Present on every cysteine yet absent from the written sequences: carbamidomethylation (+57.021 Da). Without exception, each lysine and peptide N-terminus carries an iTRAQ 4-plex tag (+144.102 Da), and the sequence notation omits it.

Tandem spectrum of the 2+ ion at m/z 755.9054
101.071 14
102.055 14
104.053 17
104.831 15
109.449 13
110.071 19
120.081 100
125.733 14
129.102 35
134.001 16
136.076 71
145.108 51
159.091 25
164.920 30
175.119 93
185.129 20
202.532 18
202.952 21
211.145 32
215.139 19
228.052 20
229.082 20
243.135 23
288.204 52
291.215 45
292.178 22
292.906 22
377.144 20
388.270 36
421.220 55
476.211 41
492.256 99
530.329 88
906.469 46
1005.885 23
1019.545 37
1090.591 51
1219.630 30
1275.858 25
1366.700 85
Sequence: FEALFNDLELR
Estimated confidence: near certain
Mods: only the fixed ones | Molecular formula: C67[13C]3H107N16[15N]O20 | Calculated mass: 1509.7949 Da | Error: +0.9 ppm | Explained intensity: 56% | Bonds covered: 7 of 10 | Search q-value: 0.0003 | Taxon: Mus musculus | Measured neutral mass: 1509.796 Da | Residues the ladder does not order: F5-D7, L8-E9
Interpreted peaks:
101.071 14 none
102.055 14 Imm-E
104.053 17 none
104.831 15 none
109.449 13 none
110.071 19 none
120.081 100 Imm-F
125.733 14 none
129.102 35 none
134.001 16 none
136.076 71 none
145.108 51 cleaved tag
159.091 25 none
164.920 30 none
175.119 93 y1
185.129 20 internal AL
202.532 18 none
202.952 21 none
211.145 32 none
215.139 19 internal LE-28
228.052 20 none
229.082 20 none
243.135 23 internal LE
288.204 52 y2
291.215 45 none
292.178 22 b1
292.906 22 none
377.144 20 internal FND
388.270 36 none
421.220 55 b2
476.211 41 none
492.256 99 b3
530.329 88 y4
906.469 46 y7
1005.885 23 none
1019.545 37 y8
1090.591 51 y9
1219.630 30 y10
1275.858 25 none
1366.700 85 none

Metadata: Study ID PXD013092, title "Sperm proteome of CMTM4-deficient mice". The sample analysed here came from Mus musculus. Sample conditions: material: sperm; itraq mix: Cmtm4 knockout and wild type. Proteolysis was carried out with trypsin. The experiment used Q Exactive as its mass spectrometer.